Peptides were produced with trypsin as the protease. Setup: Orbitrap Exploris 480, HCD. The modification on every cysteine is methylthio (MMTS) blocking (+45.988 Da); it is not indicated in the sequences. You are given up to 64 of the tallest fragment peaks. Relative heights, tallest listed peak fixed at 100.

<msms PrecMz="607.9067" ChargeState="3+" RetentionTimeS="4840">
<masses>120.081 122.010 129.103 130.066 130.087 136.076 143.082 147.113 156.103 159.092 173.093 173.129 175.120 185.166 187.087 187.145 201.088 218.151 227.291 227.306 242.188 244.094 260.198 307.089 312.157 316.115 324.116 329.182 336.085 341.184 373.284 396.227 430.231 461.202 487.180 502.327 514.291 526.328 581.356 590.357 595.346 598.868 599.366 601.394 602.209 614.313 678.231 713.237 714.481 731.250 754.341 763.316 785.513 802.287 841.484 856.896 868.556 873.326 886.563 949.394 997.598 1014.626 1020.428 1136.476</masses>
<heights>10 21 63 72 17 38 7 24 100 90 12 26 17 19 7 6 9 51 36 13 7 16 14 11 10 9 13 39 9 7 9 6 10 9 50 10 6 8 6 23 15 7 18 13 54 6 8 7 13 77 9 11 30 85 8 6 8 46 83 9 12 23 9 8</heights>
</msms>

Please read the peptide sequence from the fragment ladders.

Converting the precursor at m/z 607.9067 (3+) to neutral mass gives 1820.698 Da.

Reading the y ions from the C-terminus, with water plus a proton (19.018) as the start:
y1 175.120: +156.102 = R
y2 324.116: +148.996 = C(+45.99)
y3 487.180: +163.064 = Y
y4 602.209: +115.029 = D
y5 731.250: +129.041 = E
y6 802.287: +71.037 = A
y7 873.326: +71.039 = A
Gap between the last y ion and the whole peptide (MH+): 948.38 = an unresolved gap

Here is the b series, read from the N-terminus and starting from a proton (1.007):
b2 242.188: +241.181 = perhaps K + L/I (order unknown)
b(n) 614.313: +372.125 = an unresolved gap
b(n) 763.316: +149.003 = C(+45.99)
b(n) 949.394: +186.078 = W
b(n) 1020.428: +71.034 = A

Reading, N- to C-terminus: <gap 241.181><gap 372.125>CWAAEDYCR (unresolved stretches are given as masses).

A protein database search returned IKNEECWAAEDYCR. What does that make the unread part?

Gap 241.181 -> IK (241.179)
Gap 372.125 -> NEE (372.128)
Whole peptide: calculated 1820.699 Da, measured 1820.698.

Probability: 99%
Assigned peaks:
  136.076 immonium Y
  159.092 immonium W
  175.120 y1
  242.188 b2
  244.094 y3++
  307.089 y2-NH3
  316.115 internal-AED
  324.116 y2
  487.180 y3
  602.209 y4
  614.313 b5
  713.237 y5-H2O
  731.250 y5
  763.316 b6
  802.287 y6
  873.326 y7
  949.394 b7
  1020.428 b8